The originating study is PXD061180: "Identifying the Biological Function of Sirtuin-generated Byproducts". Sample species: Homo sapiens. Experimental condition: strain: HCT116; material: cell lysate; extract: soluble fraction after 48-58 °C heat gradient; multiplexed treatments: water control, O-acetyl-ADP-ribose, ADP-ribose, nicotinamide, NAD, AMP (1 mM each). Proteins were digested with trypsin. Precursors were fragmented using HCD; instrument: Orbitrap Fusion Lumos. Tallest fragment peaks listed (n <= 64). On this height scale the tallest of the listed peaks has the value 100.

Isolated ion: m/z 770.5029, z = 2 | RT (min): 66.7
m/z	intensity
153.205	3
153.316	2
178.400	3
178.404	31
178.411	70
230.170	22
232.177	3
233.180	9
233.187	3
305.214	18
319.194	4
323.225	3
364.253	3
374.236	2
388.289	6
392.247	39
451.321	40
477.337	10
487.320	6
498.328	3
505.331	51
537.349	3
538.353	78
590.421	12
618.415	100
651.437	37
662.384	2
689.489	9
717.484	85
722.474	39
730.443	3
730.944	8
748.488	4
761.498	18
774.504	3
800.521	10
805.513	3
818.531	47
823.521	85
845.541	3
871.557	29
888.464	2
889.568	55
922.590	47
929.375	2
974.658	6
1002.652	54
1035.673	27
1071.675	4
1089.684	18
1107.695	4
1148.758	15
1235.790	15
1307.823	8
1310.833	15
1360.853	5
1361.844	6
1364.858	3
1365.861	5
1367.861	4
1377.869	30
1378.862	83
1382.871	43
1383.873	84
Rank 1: [+304.2071]-SLLLSAISK[+304.2071]
Match probability: 55%
Also possible: [+304.2071]-SLLLSASIK[+304.2071] (20%)
The peaks leave doubt about the order of one residue pair.
Observed mass: 1538.991 Da
Annotated peaks, taking the likeliest candidate: 305.214 is cleaved tag; 364.253 is a1; 392.247 is b1; 451.321 is y1; 477.337 is a2; 487.320 is b2-H2O; 505.331 is b2; 538.353 is y2; 590.421 is a3; 618.415 is b3; 651.437 is y3; 722.474 is y4; 761.498 is precursor-H2O^2+; 800.521 is b5-H2O; 818.531 is b5; 871.557 is b6-H2O; 889.568 is b6; 922.590 is y6; 974.658 is a7; 1002.652 is b7; 1035.673 is y7; 1071.675 is b8-H2O; 1089.684 is b8; 1148.758 is y8